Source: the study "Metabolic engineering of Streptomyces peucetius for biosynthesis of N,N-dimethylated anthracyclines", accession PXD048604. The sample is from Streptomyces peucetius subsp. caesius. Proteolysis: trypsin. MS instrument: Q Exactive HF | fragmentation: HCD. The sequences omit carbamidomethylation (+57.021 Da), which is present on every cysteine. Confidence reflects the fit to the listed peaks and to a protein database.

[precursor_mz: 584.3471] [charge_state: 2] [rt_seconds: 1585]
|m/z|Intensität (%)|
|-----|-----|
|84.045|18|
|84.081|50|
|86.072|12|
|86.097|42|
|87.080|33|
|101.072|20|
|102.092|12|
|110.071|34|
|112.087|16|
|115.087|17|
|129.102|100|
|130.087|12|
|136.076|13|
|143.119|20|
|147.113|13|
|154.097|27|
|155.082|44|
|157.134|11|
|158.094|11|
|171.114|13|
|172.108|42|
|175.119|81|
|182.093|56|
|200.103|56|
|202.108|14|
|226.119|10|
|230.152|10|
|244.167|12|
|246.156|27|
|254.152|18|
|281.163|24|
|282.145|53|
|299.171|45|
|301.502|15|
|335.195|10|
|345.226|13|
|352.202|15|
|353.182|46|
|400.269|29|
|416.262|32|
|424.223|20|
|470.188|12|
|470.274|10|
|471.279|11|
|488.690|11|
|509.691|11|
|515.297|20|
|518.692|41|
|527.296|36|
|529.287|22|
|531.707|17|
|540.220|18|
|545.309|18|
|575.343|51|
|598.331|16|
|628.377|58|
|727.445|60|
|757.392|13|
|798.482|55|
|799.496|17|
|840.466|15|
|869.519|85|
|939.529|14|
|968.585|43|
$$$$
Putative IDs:
  QAVAAVIDRPK (confident, 99%)
PTMs: none
Molecular formula: C51H90N16O15
Monoisotopic mass: 1166.6772 Da
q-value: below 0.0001
Neutral mass: 1166.680 Da
Residues the ladder does not order: Q1-A2
Peak identities: 84.045 (Q-NH3 immonium), 84.081 (K-NH3 immonium), 86.097 (L/I immonium), 101.072 (a1), 112.087 (R-NH3 immonium), 129.102 (y1-H2O), 130.087 (y1-NH3), 143.119 (int AV-CO), 147.113 (y1), 171.114 (int AV), 172.108 (a2), 182.093 (b2-H2O), 200.103 (b2), 244.167 (y2), 281.163 (b3-H2O), 282.145 (b3-NH3), 299.171 (b3), 353.182 (b4-NH3), 400.269 (y3), 424.223 (b5-NH3), 515.297 (y4), 575.343 (p-H2O++), 628.377 (y5), 727.445 (y6), 798.482 (y7), 869.519 (y8), 968.585 (y9)